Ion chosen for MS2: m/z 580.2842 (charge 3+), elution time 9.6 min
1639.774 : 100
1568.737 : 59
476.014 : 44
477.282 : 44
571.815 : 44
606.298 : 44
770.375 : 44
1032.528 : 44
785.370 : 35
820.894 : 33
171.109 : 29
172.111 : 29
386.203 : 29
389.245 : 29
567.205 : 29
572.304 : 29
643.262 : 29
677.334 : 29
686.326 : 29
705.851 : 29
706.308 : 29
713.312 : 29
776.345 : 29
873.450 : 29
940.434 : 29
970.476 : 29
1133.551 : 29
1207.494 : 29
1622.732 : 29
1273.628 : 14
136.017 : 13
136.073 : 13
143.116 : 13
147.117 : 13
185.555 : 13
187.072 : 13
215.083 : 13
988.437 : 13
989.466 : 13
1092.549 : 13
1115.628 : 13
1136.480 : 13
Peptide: VASAHYGLGNYEDSKK - strong
Modifications: none | Chemical formula: C76H115N21O26 | Theoretical neutral mass: 1737.8322 Da | Explained intensity: 38% | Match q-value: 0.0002 | Neutral mass: 1737.831 Da | Residues the ladder does not order: S3-H5, Y6-G7, G9-N10, E12-K16
Annotated peaks: y15+ = 1639.774; y14+ = 1568.737; y5+ = 606.298; b2+ = 171.109; b7+ = 686.326; y14-NH3++ = 776.345; y8+ = 940.434; b10+ = 970.476; b11+ = 1133.551; y15-NH3+ = 1622.732; y11+ = 1273.628; imm. Y = 136.073; a2+ = 143.116; y10-H2O+ = 1092.549

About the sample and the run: Schwanniomyces etchellsii was grown in freshwater-based (YPD) or seawater-based (SW-YPD) medium and sampled at different growth stages. Proteomes were compared to find molecular features behind its halotolerance. Protein digestion was performed with trypsin. Analysis was carried out on TripleTOF 6600+.